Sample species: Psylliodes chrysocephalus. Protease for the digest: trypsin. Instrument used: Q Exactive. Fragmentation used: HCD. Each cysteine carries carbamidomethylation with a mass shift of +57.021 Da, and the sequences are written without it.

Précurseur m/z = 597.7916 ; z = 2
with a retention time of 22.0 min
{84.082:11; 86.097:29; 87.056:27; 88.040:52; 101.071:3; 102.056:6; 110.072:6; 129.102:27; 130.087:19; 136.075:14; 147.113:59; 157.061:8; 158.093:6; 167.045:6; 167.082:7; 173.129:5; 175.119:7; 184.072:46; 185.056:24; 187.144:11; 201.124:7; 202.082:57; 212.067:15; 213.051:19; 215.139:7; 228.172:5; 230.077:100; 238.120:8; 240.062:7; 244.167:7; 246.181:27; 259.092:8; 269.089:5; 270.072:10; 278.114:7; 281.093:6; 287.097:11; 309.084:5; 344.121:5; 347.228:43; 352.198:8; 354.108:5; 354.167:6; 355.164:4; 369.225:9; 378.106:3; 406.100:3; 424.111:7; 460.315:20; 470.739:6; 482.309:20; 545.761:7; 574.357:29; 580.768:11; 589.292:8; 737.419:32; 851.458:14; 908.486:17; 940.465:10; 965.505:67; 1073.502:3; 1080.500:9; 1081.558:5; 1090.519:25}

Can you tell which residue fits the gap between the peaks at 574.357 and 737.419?
The spacing comes out at 163.062. That corresponds to tyrosine (Y), residue mass 163.063.

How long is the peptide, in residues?
Residues: 11.

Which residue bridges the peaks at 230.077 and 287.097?
Difference 57.020, in line with glycine (G) (residue mass 57.021).

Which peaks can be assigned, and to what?
y1 +K (147.113), y2 +V (246.181), y3 +T (347.228), y4 +L (460.315), y5 +N (574.357), y6 +Y (737.419), y7 +N (851.458), y8 +G (908.486), y9 +G (965.505), b2 +ND (230.077), b3 +G (287.097), b4 +G (344.121), y1-H2O (129.102), y1-NH3 (130.087), y2-H2O (228.172), b2-H2O (212.067), b2-NH3 (213.051), b3-H2O (269.089), b3-NH3 (270.072), a1 (87.056), a2 (202.082), internal TV-CO (173.129), internal LT-CO (187.144), internal TV (201.124), internal LT (215.139), internal NY (278.114), K-NH3 immonium (84.082), L/I immonium (86.097), D immonium (88.040), Y immonium (136.075)

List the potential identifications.
NDGGNYNLTVK - confident, 99%

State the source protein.
non-specific serine/threonine protein kinase (PSYICH_LOCUS4557, A0A9P0CR31), residues 7371 to 7381.

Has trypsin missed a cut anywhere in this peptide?
There are none.